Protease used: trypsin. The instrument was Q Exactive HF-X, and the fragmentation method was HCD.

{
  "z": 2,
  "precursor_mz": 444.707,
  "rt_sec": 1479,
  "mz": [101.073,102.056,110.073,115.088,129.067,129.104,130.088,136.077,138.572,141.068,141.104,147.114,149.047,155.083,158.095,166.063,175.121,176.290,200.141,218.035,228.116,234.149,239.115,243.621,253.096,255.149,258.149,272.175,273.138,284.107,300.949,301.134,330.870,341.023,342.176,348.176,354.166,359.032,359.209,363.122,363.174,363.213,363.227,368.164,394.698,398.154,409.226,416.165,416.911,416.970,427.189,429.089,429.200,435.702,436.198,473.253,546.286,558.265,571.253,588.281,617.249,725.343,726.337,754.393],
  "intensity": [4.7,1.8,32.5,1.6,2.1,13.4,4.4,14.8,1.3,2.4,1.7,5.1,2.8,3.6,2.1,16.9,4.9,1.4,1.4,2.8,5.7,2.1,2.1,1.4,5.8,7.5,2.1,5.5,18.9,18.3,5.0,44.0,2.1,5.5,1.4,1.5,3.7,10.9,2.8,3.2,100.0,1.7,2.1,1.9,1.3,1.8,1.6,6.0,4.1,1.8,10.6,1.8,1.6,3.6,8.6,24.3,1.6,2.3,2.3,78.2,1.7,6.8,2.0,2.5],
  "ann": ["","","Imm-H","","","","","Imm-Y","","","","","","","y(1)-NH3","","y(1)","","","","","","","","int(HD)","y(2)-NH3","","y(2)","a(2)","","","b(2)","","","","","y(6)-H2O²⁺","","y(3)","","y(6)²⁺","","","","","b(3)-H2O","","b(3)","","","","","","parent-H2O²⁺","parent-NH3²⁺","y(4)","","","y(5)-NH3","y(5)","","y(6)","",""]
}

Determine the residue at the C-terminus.
Arginine, R.

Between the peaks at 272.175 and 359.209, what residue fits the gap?
The difference is 87.034, which corresponds to serine (S), residue mass 87.032.

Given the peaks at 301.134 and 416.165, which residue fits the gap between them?
The observed gap, 115.031, agrees with the residue mass of aspartate (D), 115.027.

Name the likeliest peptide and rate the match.
* YHDNSPR - 0.99

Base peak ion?
The ion observed at m/z 363.174 is y(6)²⁺. It represents the last 6 residues (HDNSPR), charge 2+.